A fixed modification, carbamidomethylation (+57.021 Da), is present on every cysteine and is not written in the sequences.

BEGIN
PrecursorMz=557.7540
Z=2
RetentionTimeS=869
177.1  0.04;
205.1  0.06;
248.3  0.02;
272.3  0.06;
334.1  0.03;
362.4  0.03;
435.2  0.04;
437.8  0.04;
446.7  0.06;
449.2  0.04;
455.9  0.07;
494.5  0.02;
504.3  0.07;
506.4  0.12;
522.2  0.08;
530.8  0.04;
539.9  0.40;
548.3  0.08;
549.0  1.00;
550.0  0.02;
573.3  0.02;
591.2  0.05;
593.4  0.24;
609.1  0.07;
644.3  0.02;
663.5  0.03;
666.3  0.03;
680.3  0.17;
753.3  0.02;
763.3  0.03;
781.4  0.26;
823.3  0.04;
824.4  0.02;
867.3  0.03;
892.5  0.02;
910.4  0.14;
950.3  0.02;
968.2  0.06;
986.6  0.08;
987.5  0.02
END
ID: GFETSSGSNTK - 99%
Modified residues: none | Calculated mass: 1113.4938 Da | Bond coverage: 8 of 10 | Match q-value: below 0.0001
Interpreted peaks: {"177.1": "a2", "205.1": "b2", "334.1": "b3", "435.2": "b4", "446.7": "y9-H2O(2+)", "449.2": "y4", "455.9": "y9(2+)", "504.3": "b5-H2O", "506.4": "y5", "522.2": "b5", "549.0": "p-H2O(2+)", "591.2": "b6-H2O", "593.4": "y6", "609.1": "b6", "666.3": "b7", "680.3": "y7", "753.3": "b8", "763.3": "y8-H2O", "781.4": "y8", "867.3": "b9", "892.5": "y9-H2O", "910.4": "y9", "950.3": "b10-H2O"}

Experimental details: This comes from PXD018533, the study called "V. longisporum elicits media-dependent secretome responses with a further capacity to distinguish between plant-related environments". The sample is from Verticillium longisporum. Supernatant proteins precipitated with TCA/acetone, separated by 12% SDS-PAGE, lanes cut into ten slices, in-gel trypsin digestion; C18 PepMap nano-LC with LTQ Velos Pro MS/MS; Proteome Discoverer Sequest/Mascot search, spectral counting. Experimental condition: strain: Vl43; material: culture supernatant (exoproteome); medium: simulated xylem medium; time: 4 days in test medium after 4 days pre-culture. Proteins were digested with trypsin. Which instrument and fragmentation? LTQ Orbitrap Velos and CID. The fragment scans are low resolution (about ±0.5 m/z).